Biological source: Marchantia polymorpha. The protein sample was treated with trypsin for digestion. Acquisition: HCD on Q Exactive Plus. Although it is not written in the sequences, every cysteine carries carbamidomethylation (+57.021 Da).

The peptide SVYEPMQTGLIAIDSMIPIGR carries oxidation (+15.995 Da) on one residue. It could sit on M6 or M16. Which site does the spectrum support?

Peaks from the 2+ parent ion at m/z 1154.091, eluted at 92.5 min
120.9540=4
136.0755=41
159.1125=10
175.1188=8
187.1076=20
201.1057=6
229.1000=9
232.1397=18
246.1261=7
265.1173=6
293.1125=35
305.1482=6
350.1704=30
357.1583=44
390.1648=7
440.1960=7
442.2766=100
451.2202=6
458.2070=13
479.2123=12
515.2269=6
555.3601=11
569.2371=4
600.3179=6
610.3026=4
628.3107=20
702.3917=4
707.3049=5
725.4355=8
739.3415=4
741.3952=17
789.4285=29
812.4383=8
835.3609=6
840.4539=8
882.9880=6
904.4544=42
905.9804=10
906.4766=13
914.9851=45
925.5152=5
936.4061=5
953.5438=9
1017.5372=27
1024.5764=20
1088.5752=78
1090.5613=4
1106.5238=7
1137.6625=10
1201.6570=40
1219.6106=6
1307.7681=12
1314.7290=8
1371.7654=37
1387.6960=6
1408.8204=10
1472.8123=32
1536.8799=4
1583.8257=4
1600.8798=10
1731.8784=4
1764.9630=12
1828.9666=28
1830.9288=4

There is a fit between y8 at 904.4544, y10 at 1088.5752 and y11 at 1201.6570 and M16, and none between y8 at 904.4544, y10 at 1088.5752 and y11 at 1201.6570 and M6. So it is M16: SVYEPMQTGLIAIDSM(ox)IPIGR.

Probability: 99%
Peak identities: 136.0755 is imm. Y | 159.1125 is a2 | 175.1188 is y1 | 187.1076 is b2 | 201.1057 is int(PM-CO) | 229.1000 is int(PM) | 232.1397 is y2 | 265.1173 is int(YE-CO) | 293.1125 is int(YE) | 350.1704 is b3 | 357.1583 is int(PMQ) | 390.1648 is int(YEP) | 442.2766 is y4 | 451.2202 is a4 | 458.2070 is int(PMQT) | 479.2123 is b4 | 515.2269 is int(PMQTG) | 555.3601 is y5 | 628.3107 is int(PMQTGL) | 702.3917 is y6 | 707.3049 is b6 | 789.4285 is y7 | 835.3609 is b7 | 840.4539 is y8-CH4SO | 882.9880 is y17-CH4SO^2 | 904.4544 is y8 | 905.9804 is y17-H2O^2 | 906.4766 is y17-NH3^2 | 914.9851 is y17^2 | 936.4061 is b8 | 953.5438 is y9-CH4SO | 1017.5372 is y9 | 1024.5764 is y10-CH4SO | 1088.5752 is y10 | 1106.5238 is b10 | 1137.6625 is y11-CH4SO | 1201.6570 is y11 | 1219.6106 is b11 | 1307.7681 is y13-CH4SO | 1371.7654 is y13 | 1408.8204 is y14-CH4SO | 1472.8123 is y14 | 1536.8799 is y15-CH4SO | 1600.8798 is y15 | 1764.9630 is y17-CH4SO | 1828.9666 is y17